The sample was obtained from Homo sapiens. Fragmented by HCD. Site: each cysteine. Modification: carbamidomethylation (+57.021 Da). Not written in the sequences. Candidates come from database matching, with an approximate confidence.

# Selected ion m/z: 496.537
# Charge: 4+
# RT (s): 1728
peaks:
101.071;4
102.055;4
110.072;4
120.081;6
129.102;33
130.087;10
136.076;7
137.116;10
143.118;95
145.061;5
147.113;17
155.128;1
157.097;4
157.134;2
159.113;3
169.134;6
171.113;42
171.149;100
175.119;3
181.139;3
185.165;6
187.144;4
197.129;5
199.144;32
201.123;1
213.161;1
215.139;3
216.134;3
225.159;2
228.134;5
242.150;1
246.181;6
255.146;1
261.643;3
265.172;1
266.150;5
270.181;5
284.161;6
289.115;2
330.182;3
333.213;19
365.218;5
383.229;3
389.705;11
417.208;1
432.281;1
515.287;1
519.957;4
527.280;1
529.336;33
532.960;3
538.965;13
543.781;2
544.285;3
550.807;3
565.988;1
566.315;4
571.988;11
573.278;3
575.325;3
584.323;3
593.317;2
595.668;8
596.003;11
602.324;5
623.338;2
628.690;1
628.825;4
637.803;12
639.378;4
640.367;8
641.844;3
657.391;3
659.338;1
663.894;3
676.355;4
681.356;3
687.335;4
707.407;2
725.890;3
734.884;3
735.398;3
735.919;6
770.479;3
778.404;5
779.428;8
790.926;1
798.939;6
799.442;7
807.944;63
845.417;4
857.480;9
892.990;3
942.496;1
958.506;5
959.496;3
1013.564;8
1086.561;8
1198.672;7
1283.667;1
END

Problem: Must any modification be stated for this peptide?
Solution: No reportable modification.

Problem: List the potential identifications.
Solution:
1) VVAVGSGSKGKGGEIQPVSVK 99%

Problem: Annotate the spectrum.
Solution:
- a2, 171.149
- int VA-CO, 143.118
- y17²⁺, 807.944
- int VA, 171.113
- y5, 529.336
- y1-H2O, 129.102
- b2, 199.144
- y3, 333.213
- y1, 147.113
- y17³⁺, 538.965
- y18³⁺, 571.988
- y19³⁺ M+1, 596.003
- y1-NH3, 130.087
- y18²⁺, 857.480
- y19³⁺, 595.668
- y16²⁺, 779.428
- y6-NH3, 640.367
- y10, 1013.564
- y17-H2O²⁺ M+1, 799.442
- y12, 1198.672
- y17-H2O²⁺, 798.939
- y2, 246.181
- y15²⁺, 735.919
- int PVS, 284.161
- int PV-CO, 169.134
- b3, 270.181
- int AVG, 228.134
- int GS, 145.061
- int PV, 197.129
- int PVS-H2O, 266.150
- y16³⁺, 519.957
- int VG, 157.097
- imm E, 102.055
- imm Q, 101.071
- y6-H2O, 639.378
- y7, 770.479
- y19²⁺, 892.990
- int SK, 216.134
- y6, 657.391
- y13²⁺, 663.894
- int PVSV, 383.229
- int GSGS, 289.115
- y14²⁺, 707.407
- y4, 432.281
- y5²⁺, 265.172
- int IQ, 242.150
- y20³⁺, 628.690

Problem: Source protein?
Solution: 10 kDa heat shock protein, mitochondrial (HSPE1, P61604), residues 46 to 66.

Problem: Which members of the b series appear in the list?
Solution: b2 and b3.

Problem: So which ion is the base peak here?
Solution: m/z 171.149 is due to a2, that is, the first 2 residues (VV), charge 1+, minus CO.